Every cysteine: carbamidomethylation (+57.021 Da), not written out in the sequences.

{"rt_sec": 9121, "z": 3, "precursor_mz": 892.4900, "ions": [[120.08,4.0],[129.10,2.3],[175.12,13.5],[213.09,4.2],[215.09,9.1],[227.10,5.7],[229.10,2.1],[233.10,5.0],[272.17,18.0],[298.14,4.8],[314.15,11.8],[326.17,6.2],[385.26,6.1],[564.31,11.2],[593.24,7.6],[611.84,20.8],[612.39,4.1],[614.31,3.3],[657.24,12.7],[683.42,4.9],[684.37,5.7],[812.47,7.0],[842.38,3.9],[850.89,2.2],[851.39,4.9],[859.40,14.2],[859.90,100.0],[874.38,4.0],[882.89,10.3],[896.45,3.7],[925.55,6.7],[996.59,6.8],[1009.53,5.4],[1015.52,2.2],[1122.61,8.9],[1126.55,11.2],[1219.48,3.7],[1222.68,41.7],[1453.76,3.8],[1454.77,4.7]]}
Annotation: 1222.68 is y11 | 611.84 is y11++ | 272.17 is y2 | 175.12 is y1 | 314.15 is b3-H2O | 215.09 is b2-H2O | 812.47 is y7 | 996.59 is y9 | 925.55 is y8 | 326.17 is int. PDL | 385.26 is y3 | 227.10 is int. PE | 684.37 is int. PKQTQT | 233.10 is b2 | 683.42 is y6 | 298.14 is int. PEA | 1454.77 is b13 13C | 213.09 is int. PD | 612.39 is y5 | 1453.76 is b13 | 614.31 is b11++ | 1015.52 is b9
Candidate: MTVPKQTQTPDLLPEALEAQVLPR
ID confidence: 99%
Mods: none; Calculated monoisotopic mass: 2674.4364 Da; Precursor error: +4.4 ppm; Cleavages seen: 12 of 23; From protein: Cip1-interacting zinc finger protein (CIZ1, Q9ULV3); Residues: 287-310

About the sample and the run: Sample: Homo sapiens. The sample: strain: K562; material: nuclear fraction; extract: total protein; method: nanoLC-MS/MS Q Exactive Plus, data-dependent. Proteins were subjected to digestion with trypsin. MS2 fragmentation method: HCD.